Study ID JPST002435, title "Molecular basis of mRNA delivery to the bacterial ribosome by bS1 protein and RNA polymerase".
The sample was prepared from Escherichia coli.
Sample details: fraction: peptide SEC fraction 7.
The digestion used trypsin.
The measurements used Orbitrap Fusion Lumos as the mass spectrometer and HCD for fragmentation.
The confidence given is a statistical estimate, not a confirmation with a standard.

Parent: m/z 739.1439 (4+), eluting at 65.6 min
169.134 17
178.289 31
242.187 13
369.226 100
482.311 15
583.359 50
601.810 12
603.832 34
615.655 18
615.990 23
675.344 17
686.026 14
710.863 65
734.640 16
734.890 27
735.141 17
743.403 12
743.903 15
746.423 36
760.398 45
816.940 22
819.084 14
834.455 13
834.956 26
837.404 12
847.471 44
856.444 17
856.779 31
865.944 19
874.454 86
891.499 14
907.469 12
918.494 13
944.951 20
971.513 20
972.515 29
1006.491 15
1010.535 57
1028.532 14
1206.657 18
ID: QAFHSAHVQPVFAVLDPVYTYTLPPR (prob. 99%)
Formula: C140H205N35O36; Calculated mass: 2952.5286 Da; Precursor error: +6.0 ppm; Explained intensity: 71%; Backbone bonds with an ion: 14 of 25; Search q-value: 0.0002; Protein match: NADPH-dependent aldehyde reductase YqhD (yqhD, Q46856); Precursor neutral mass: 2952.546 Da; Residues the ladder does not order: Q1-Q9, P10-V11, P24-R26
Fragment assignments:
mz,ion
369.226,y3
482.311,y4
583.359,y5
746.423,y6
847.471,y7
1010.535,y8
1206.657,y10
603.832,y10^2+
1006.491,b9
601.810,b11^2+
675.344,b12^2+
710.863,b13^2+
760.398,b14^2+
816.940,b15^2+
874.454,b16^2+
615.655,b17^3+
972.515,b18^2+
865.944,b16-NH3^2+
734.640,precursor-H2O^4+
734.890,precursor-NH3^4+
615.990,b17^3+ 13C
735.141,precursor-NH3^4+ 13C